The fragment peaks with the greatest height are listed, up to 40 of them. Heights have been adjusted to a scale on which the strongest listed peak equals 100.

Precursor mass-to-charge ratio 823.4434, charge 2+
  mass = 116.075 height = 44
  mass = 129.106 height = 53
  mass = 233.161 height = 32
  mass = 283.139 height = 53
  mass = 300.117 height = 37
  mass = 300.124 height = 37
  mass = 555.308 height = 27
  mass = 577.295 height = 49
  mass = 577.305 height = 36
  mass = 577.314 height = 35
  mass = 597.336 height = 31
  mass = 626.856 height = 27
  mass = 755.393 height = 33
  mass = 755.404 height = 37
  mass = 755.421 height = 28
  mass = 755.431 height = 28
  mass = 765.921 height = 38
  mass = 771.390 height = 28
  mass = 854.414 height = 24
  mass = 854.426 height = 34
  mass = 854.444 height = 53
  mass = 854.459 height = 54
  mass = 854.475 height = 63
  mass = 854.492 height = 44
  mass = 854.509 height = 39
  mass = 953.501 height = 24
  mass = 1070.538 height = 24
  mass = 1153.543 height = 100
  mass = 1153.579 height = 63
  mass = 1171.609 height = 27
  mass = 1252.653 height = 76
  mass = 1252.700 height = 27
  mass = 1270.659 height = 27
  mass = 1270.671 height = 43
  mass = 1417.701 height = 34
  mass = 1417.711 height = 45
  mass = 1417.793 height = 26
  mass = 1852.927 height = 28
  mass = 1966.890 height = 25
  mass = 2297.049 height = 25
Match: NGKPVTTGVSETVFLP (99%)
Calculated monoisotopic mass: 1644.8723 Da; Error: -0.0 ppm; Backbone bonds with an ion: 8 of 15; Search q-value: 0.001; Source protein: HLA class II histocompatibility antigen, DR alpha chain (HLA-DRA, P01903); Protein's organism: Homo sapiens; Observed mass: 1644.872 Da
Annotation: 1252.653: b13-H2O, 1153.579: b12-H2O, 854.475: b9, 283.139: b3-NH3, 577.295: b12-H2O 2+, 1417.711: b14, 765.921: b15 2+, 755.404: b8, 597.336: b6, 1270.659: b13, 1171.609: b12, 1070.538: b11

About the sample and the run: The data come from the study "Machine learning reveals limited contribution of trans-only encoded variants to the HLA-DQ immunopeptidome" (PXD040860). The sample is from Homo sapiens. Experimental condition: run type: fraction series; strain: IHW09052; material: HLA-homozygous B lymphoblastoid cells; medium: RPMI with 15% fetal bovine serum and sodium pyruvate; extract: HLA-DQ-bound peptides (SPVL3 antibody affinity eluate); fraction: RP-HPLC fraction 23. The workflow contained no protease digestion step. Tandem mass spectra were obtained on TripleTOF 5600.